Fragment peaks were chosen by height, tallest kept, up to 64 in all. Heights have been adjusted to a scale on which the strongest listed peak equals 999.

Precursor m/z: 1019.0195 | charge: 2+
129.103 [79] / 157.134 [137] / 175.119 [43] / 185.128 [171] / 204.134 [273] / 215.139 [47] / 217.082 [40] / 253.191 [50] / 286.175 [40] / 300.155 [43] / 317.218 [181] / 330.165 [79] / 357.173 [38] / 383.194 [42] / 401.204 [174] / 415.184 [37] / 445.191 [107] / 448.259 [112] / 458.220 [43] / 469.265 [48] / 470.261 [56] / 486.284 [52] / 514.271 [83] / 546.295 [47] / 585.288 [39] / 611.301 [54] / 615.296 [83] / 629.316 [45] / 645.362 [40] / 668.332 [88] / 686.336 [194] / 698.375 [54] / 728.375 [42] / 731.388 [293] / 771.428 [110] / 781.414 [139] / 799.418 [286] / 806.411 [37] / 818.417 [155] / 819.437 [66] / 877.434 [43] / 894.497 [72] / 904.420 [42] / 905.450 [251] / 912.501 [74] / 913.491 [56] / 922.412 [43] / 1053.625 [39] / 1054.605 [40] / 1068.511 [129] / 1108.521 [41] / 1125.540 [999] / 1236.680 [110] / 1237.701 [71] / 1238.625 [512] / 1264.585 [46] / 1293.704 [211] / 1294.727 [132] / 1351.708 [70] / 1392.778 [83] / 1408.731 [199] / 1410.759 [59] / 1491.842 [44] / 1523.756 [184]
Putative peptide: ALTDLDGLIGYSSPWMLGK
Confidence in the match: 99%
Elemental formula: C93H145N21O28S
Calculated mass: 2036.0289 Da
Mass error: -2.2 ppm
Order taken from the database: A1-L2, P14-W15, G18-K19
Ion assignments:
y2+	204.134
y3+	317.218
y4+	448.259
y6+	731.388
y7+	818.417
y8+	905.450
y9+	1068.511
y10+	1125.540
y11+	1238.625
y12+	1351.708
y13+	1408.731
y14+	1523.756
b2+	185.128
b3+	286.175
b4+	401.204
b6+	629.316
b7+	686.336
b8+	799.418
b9+	912.501
y1-H2O+	129.103
y10-NH3+	1108.521
b4-H2O+	383.194
b6-H2O+	611.301
b7-H2O+	668.332
b8-H2O+	781.414
b9-H2O+	894.497
a2+	157.134
a8+	771.428
internal LT	215.139
internal TD	217.082
internal LTD	330.165
internal TDLD	445.191
internal PWMLG	585.288

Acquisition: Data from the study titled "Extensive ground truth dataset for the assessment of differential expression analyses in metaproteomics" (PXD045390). The proteins underwent trypsin digestion. Instrument = Orbitrap Exploris 480; fragmentation = HCD.